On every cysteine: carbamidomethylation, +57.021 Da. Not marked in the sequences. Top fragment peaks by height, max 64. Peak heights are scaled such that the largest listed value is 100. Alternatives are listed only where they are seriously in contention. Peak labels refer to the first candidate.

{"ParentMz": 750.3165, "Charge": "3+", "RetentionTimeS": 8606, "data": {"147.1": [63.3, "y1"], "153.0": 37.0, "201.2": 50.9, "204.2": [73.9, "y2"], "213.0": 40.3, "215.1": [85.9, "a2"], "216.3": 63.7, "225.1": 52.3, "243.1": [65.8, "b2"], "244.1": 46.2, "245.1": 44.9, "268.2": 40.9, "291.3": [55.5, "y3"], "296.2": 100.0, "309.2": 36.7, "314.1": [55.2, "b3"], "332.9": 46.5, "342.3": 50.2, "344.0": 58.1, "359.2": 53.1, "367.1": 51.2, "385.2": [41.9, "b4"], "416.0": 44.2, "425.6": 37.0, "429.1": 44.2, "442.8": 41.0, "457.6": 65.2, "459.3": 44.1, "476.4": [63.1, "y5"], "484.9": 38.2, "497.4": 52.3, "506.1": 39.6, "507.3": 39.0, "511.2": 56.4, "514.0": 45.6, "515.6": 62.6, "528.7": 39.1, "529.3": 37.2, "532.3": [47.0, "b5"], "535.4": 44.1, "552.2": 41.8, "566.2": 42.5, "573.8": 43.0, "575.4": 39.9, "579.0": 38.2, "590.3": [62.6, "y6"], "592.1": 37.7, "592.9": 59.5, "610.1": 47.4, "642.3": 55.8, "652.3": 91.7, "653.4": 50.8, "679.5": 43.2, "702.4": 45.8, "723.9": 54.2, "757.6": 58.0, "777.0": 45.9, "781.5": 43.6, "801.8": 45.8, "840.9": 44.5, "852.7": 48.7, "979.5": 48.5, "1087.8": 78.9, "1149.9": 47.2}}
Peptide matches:
  EIAAFPMLEMS(+79.97)DDENNASGK (prob. 99%)
Elemental formula: C90H142N23O38PS2
Theoretical neutral mass: 2247.9065 Da
Cleavages seen: 9 of 19
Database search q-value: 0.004
Protein: ATP-dependent RNA helicase DBP10 (DBP10, Q12389)
Location: 91-110
Organism: Saccharomyces cerevisiae
Observed mass: 2247.928 Da
Stretches of unproven order: E1-I2, P6-E14, N16-A17

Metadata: The sample analysed here came from Saccharomyces cerevisiae. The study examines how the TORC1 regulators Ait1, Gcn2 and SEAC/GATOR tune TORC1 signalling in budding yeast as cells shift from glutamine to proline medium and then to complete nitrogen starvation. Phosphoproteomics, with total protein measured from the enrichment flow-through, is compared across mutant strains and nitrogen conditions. Digestion was done with trypsin. Instrument for these spectra: Orbitrap Fusion Lumos. Low-resolution MS/MS; allow 0.5 m/z on fragment masses.